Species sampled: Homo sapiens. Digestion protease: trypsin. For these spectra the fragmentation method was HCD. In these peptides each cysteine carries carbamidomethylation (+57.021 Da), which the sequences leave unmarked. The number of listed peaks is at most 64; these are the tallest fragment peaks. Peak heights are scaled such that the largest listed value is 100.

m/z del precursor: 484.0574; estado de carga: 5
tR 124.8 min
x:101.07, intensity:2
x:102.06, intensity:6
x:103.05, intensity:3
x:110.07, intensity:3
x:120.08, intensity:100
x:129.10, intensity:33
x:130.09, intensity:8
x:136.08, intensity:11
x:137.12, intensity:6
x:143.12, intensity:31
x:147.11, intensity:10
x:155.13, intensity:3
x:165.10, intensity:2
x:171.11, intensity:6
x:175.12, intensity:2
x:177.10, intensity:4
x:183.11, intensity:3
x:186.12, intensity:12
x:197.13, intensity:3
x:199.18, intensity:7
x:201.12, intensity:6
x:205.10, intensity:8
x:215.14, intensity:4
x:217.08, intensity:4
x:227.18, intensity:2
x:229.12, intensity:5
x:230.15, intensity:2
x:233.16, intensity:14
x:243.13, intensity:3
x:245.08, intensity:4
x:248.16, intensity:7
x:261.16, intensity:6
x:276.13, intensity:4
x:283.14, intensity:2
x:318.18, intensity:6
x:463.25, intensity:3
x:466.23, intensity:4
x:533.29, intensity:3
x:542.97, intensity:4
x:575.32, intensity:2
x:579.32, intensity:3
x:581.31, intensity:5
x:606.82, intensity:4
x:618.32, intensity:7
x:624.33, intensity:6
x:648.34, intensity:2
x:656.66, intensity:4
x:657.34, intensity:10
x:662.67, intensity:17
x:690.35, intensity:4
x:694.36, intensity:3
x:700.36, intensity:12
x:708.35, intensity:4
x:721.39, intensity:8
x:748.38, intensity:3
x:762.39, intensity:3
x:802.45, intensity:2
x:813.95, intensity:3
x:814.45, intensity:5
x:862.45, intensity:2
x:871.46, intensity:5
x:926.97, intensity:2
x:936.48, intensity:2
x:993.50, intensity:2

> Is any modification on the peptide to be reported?
Nope.

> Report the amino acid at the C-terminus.
Lysine [K].

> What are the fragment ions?
147.11 y1, 248.16 y2, 463.25 y4, 533.29 y9^2, 606.82 y10^2, 657.34 y11^2, 721.39 y12^2, 813.95 y14^2, 542.97 y14^3, 871.46 y15^2, 581.31 y15^3, 624.33 y16^3, 993.50 y17^2, 662.67 y17^3, 700.36 y18^3, 205.10 b2, 318.18 b3, 129.10 y1-H2O, 130.09 y1-NH3, 230.15 y2-H2O, 648.34 y11-H2O^2, 177.10 a2, 143.12 GL-CO internal, 171.11 GL internal, 186.12 GK internal, 199.18 LL-CO internal, 201.12 LD-CO internal, 215.14 LE-CO internal, 217.08 ES internal, 227.18 LL internal, 229.12 LD internal, 243.13 LE internal, 245.08 DE internal, 101.07 imm(Q), 102.06 imm(E), 120.08 imm(F), 814.45 y14^2 iso1

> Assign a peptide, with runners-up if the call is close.
1. FGLLDEDGKKTFFRGLESQTK: very high, 99%

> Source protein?
Complement C4-A (C4A, P0C0L4), residues 284 to 304 (shared; other genes: 1).

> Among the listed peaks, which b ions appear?
b2 and b3.

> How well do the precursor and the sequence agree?
The error is +3.0 ppm, given a calculated m/z of 484.0560.